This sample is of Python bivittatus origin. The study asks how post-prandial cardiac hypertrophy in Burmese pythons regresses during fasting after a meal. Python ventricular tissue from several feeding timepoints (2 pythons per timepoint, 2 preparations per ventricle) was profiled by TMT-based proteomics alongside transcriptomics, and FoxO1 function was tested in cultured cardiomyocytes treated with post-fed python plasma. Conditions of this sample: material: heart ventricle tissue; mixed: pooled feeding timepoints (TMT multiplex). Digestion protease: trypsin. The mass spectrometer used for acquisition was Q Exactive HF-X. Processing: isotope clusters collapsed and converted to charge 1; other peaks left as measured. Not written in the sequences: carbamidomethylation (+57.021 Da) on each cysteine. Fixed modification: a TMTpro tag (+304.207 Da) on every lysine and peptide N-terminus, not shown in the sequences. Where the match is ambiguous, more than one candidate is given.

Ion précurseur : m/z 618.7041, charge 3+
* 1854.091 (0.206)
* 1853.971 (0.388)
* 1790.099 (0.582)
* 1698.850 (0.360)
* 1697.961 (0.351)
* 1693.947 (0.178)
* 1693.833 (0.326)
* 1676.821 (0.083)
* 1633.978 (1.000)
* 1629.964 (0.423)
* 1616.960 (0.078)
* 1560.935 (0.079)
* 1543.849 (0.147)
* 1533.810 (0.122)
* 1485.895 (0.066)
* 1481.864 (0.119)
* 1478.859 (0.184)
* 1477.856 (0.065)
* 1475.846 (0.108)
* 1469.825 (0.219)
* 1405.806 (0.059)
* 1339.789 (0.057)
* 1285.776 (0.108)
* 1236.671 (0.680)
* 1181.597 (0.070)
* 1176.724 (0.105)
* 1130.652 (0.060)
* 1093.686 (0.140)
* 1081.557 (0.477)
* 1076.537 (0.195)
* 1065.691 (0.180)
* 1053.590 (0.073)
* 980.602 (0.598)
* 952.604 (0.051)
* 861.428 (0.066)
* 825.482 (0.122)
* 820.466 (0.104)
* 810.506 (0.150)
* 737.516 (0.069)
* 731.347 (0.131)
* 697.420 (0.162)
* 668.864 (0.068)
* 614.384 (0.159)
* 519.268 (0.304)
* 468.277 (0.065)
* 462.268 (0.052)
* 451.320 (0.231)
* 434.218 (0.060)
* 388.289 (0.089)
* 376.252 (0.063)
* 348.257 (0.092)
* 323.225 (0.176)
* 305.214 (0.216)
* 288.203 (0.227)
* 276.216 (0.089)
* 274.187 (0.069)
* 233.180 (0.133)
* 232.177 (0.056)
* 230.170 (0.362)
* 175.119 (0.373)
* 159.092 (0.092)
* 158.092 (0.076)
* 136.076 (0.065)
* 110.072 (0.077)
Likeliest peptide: KGADIM(ox)YK
ID confidence: good
Close rivals: -
Elemental formula: C65[13C]21H143N13[15N]6O22S
Theoretical neutral mass: 1853.0902 Da
Error: +0.1 ppm
Share of listed intensity explained: 21%
Cleavages seen: 5 of 7
Source protein: ADP/ATP translocase (SLC25A4, A0A9F2KVX0)
Position in protein: 245-252
Observed mass: 1853.090 Da
Order taken from the database: G2-D4
Peak annotations:
m/z 136.076: Imm-Y
m/z 305.214: cleaved tag
m/z 451.320: y1
m/z 614.384: y2
m/z 697.420: y3-CH4SO
m/z 737.516: b1
m/z 810.506: y4-CH4SO
m/z 952.604: a4
m/z 980.602: b4
m/z 1053.590: y7-CH4SO
m/z 1065.691: a5
m/z 1093.686: b5
m/z 1176.724: b6-CH4SO
m/z 1339.789: b7-CH4SO
m/z 1854.091: prec